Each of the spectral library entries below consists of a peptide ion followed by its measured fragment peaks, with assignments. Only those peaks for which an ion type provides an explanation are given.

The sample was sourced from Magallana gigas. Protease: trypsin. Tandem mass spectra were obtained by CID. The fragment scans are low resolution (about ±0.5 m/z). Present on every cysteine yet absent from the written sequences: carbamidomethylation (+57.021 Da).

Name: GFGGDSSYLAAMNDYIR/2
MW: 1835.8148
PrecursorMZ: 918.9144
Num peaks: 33
451.3 84 y3
566.3 102 y4
680.4 403 y5
681.4 98 y5 isotope
771.4 80 b8
811.4 631 y6
812.4 179 y6 isotope
817.1 108 y15++
865.4 87 y7-NH3
866.4 262 b9-H2O
867.4 79 b9-H2O isotope
882.4 999 y7
883.4 381 y7 isotope
910.1 128 prec-H2O++
937.4 220 b10-H2O
938.4 88 b10-H2O isotope
953.4 910 y8
954.4 261 y8 isotope
1026.4 152 b11
1027.4 76 b11 isotope
1066.5 521 y9
1067.5 174 y9 isotope
1139.4 75 b12-H2O
1140.5 56 b12-H2O isotope
1157.5 78 b12
1158.5 59 b12 isotope
1229.6 191 y10
1230.6 134 y10 isotope
1271.4 61 b13
1272.5 53 b13 isotope
1316.6 104 y11
1403.6 121 y12
1404.7 69 y12 isotope
Certainty: 0.99

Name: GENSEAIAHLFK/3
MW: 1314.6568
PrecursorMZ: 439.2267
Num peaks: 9
159.1 33 a2
187.1 73 b2
390.2 25 y3-NH3
400.5 30 y7++
433.2 86 prec-H2O+++
464.9 36 y8++
508.5 118 y9++
556.6 150 y10-H2O++ or y10-NH3++
565.5 999 y10++
Certainty: 0.99

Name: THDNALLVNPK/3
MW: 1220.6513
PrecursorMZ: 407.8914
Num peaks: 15
147.2 20 y1
285.8 225 y5++
326.8 571 b6++
342.3 106 y6++
358.2 82 y3
383.3 700 b7++
457.3 666 y4
458.3 94 y4 isotope
539.2 469 b5
540.2 64 b5 isotope
570.3 999 y5
571.3 220 y5 isotope
652.3 196 b6
653.2 40 b6 isotope
683.5 28 y6
Certainty: 0.99

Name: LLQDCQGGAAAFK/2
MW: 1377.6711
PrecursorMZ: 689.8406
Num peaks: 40
227.2 44 b2
294.2 134 y2
355.3 40 b3
365.2 118 y3
436.3 119 y4
470.3 82 b4
507.3 43 y5
547.2 73 y6-NH3
564.3 90 y6
565.2 31 y6 isotope
567.9 467 y11-H2O++
576.9 999 y11++
621.3 276 y7
622.3 85 y7 isotope
630.3 58 b5
631.3 31 b5 isotope
633.4 148 y12++
732.3 62 y8-NH3
740.3 33 b6-H2O
741.3 38 b6-NH3
749.4 142 y8
750.4 52 y8 isotope
758.4 84 b6
759.4 41 b6 isotope
815.3 49 b7
909.4 181 y9
943.4 56 b9
1007.4 41 y10-NH3
1014.4 112 b10
1015.4 44 b10 isotope
1024.4 416 y10
1025.4 169 y10 isotope
1085.4 153 b11
1086.5 43 b11 isotope
1135.5 49 y11-NH3
1136.4 32 y11-NH3 isotope
1152.4 156 y11
1153.4 72 y11 isotope
1232.5 90 b12
1233.5 77 b12 isotope
Certainty: 0.99

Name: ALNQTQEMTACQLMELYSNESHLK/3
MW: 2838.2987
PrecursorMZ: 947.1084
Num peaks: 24
528.4 65 b5
639.3 77 b6-NH3
727.4 88 y6
728.5 53 y6 isotope
768.4 117 b7-NH3
785.4 53 b7
814.4 151 y7
815.5 101 y7 isotope
876.6 155 y14++
885.9 621 y22+++
912.1 318 y15++
916.6 144 b8
917.5 98 b8 isotope
962.6 323 y16++
977.5 138 y8
978.5 86 y8 isotope
1017.6 113 b9
1028.2 734 y17++
1092.7 708 y18++
1156.8 888 y19++
1207.3 999 y20++
1219.6 99 y10
1271.4 260 y21++
1328.3 186 y22++
Certainty: 0.99